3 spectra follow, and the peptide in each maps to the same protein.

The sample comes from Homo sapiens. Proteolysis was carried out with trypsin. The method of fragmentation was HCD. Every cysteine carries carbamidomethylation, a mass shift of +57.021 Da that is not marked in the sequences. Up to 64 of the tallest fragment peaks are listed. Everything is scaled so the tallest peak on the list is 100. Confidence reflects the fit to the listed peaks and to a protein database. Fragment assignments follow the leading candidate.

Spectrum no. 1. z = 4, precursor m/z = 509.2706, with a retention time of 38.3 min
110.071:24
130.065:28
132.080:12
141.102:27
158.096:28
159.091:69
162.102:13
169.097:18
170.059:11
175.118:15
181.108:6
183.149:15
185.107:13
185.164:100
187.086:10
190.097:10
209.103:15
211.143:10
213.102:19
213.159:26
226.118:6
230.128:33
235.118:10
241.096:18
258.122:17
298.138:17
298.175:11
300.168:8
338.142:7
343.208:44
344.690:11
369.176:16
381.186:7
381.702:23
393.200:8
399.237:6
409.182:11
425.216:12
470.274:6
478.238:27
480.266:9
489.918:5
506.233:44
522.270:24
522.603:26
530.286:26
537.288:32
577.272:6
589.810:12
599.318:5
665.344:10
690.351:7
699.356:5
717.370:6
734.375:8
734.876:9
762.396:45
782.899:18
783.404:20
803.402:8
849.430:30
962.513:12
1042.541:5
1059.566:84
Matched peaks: y1 = 175.118; y3 = 343.208; y4 = 480.266; y5 = 537.288; y6 = 665.344; y7 = 762.396; y7 2+ = 381.702; y8 = 849.430; y8 2+ = 425.216; y9 = 962.513; y10 = 1059.566; y10 2+ = 530.286; y14 2+ = 734.375; y14 3+ = 489.918; y15 2+ = 782.899; y15 3+ = 522.270; b2 = 213.159; b3 = 399.237; b4 = 470.274; y10-NH3 = 1042.541; y11-H2O 2+ = 589.810; a2 = 185.164; int AP-CO = 141.102; int AP = 169.097; int AH-CO = 181.108; int PL-CO = 183.149; int AH = 209.103; int PL = 211.143; int PQ = 226.118; int WA-CO = 230.128; int HP = 235.118; int WA = 258.122; int PAE = 298.138; int PLS = 298.175; int LW = 300.168; int EAH = 338.142; int APAE = 369.176; int AEAH = 409.182; int PAEAH = 506.233; Imm-H = 110.071; Imm-W = 159.091; y15 3+ iso1 = 522.603; y14 2+ iso1 = 734.876; y15 2+ iso1 = 783.404
Top hit: VLWAPAEAHPLSPQGHPAR (confidence 99%)

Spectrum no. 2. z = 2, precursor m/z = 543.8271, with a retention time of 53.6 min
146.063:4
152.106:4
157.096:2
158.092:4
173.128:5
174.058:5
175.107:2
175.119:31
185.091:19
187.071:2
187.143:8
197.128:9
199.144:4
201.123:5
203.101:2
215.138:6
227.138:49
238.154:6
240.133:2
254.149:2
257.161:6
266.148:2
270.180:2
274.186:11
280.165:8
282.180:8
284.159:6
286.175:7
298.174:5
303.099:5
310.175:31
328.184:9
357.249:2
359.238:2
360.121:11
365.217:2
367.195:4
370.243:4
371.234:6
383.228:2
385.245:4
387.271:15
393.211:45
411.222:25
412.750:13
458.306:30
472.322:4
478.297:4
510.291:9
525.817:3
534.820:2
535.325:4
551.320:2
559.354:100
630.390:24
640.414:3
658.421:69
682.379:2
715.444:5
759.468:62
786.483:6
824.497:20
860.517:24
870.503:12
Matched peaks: y1 = 175.119; y2 = 274.186; y3 = 387.271; y4 = 458.306; y5 = 559.354; y6 = 658.421; y7 = 759.468; y8 = 860.517; b2 = 227.138; b3 = 328.184; y1-NH3 = 158.092; y2-NH3 = 257.161; y3-NH3 = 370.243; y6-H2O = 640.414; y7-H2O 2+ = 371.234; y9-H2O 2+ = 478.297; b3-H2O = 310.175; b4-H2O = 411.222; b5-H2O = 510.291; b7-H2O = 682.379; a2 = 199.144; precursor-H2O 2+ = 534.820; int TV-CO = 173.128; int TT-CO = 175.107; int TT-H2O = 185.091; int LT-CO = 187.143; int LT-H2O = 197.128; int TV = 201.123; int TT = 203.101; int LT = 215.138; int TAL = 286.175; int VTAL = 385.245
Top hit: [+42.0106]-ALTTVTALVR (confidence 99%)

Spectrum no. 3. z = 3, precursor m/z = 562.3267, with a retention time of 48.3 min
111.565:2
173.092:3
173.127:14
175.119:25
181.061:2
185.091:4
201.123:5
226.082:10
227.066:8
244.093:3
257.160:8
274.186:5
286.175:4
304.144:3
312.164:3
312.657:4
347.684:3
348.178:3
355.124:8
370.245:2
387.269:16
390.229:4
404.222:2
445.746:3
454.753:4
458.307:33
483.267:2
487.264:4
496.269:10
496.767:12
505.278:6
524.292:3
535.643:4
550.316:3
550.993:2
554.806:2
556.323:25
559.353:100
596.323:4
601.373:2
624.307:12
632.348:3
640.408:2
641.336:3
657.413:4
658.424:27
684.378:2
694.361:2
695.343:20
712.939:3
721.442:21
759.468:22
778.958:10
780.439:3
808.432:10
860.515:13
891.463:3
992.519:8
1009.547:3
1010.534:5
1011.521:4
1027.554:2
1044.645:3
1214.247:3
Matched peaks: y1 = 175.119; y2 = 274.186; y3 = 387.269; y4 = 458.307; y5 = 559.353; y6 = 658.424; y7 = 759.468; y8 = 860.515; y10 = 1044.645; y12 2+ = 657.413; y13 2+ = 721.442; y14 2+ = 778.958; b2 = 244.093; b5 = 641.336; b9 = 1027.554; y2-NH3 = 257.160; y3-NH3 = 370.245; y6-H2O = 640.408; y13-NH3 2+ = 712.939; b2-H2O = 226.082; b2-NH3 = 227.066; b3-NH3 = 355.124; b5-NH3 = 624.307; b5-H2O 2+ = 312.164; b5-NH3 2+ = 312.657; b6-H2O = 694.361; b6-NH3 = 695.343; b6-H2O 2+ = 347.684; b6-NH3 2+ = 348.178; b7-NH3 = 808.432; b7-H2O 2+ = 404.222; b8-H2O 2+ = 454.753; b9-H2O = 1009.547; b9-NH3 = 1010.534; b9-H2O 2+ = 505.278; b10-H2O 2+ = 554.806; precursor-H2O 3+ = 556.323; int TA = 173.092; int TV-CO = 173.127; int TV = 201.123; int ALT = 286.175
Top hit: QDQLRALTTVTALVR (confidence 99%)

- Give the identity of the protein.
  Sphingomyelin phosphodiesterase (SMPD1, P17405).

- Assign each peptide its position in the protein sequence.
  VLWAPAEAHPLSPQGHPAR (54-72), QDQLRALTTVTALVR (292-306), ALTTVTALVR (297-306).

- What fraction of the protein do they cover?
  Of 631 residues, they cover 34 (5%).